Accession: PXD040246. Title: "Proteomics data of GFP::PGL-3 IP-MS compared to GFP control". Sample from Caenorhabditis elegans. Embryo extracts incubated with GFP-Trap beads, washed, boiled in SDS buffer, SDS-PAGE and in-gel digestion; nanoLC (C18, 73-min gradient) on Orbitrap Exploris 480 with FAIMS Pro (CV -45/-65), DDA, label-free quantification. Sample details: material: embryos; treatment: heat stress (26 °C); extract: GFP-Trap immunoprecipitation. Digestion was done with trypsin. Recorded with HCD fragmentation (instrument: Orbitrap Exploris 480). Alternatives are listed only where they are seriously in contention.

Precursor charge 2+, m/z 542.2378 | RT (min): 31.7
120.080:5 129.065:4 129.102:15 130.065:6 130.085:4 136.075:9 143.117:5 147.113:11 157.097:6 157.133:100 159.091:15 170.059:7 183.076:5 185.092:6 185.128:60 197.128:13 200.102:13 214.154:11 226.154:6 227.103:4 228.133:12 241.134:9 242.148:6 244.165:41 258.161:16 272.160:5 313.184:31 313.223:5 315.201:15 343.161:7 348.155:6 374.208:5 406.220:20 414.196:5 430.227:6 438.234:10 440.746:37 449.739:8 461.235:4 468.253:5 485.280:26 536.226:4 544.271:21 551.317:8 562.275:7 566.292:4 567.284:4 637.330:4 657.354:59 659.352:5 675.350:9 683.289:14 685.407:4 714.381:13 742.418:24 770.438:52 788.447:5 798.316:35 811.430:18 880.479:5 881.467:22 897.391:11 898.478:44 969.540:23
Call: WVDFNSC[Carbamidomethyl]R
Probability correct: 90%
Competing matches: n/a
Elemental formula: C47H66N14O14S
Calculated mass: 1082.4604 Da
Backbone bonds with an ion: 4 of 7
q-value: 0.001
Taxon: Caenorhabditis elegans
Peak annotations:
120.080	Imm-F
159.091	Imm-W
258.161	a2
536.226	y4
683.289	y5
798.316	y6
897.391	y7